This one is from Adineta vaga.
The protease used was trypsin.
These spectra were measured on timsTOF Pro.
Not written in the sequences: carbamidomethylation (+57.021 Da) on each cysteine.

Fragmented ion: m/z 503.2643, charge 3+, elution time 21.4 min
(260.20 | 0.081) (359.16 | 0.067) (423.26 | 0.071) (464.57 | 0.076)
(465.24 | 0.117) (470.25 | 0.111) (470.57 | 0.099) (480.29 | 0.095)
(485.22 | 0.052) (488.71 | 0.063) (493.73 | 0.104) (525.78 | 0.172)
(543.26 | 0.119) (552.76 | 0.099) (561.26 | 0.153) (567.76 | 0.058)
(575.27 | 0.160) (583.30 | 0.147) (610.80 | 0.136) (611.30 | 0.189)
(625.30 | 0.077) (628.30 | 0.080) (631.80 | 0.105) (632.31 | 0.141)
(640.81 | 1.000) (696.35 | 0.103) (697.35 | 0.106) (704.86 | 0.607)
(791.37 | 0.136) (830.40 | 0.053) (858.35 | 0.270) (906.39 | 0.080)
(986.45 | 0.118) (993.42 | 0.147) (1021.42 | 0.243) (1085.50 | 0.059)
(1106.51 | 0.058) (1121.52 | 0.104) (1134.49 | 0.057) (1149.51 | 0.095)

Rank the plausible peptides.
VKDDDREVAGYIK (prob. 99%)

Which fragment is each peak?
{"y2": 260.20, "y3": 423.26, "y4": 480.29, "y9^2": 525.78, "y10^2": 583.30, "y11^2": 640.81, "y12^2": 704.86, "b10^2": 543.26, "y11-H2O^2": 631.80, "y12-NH3^2": 696.35, "int KDD": 359.16, "y11-H2O^2 isotope": 632.31}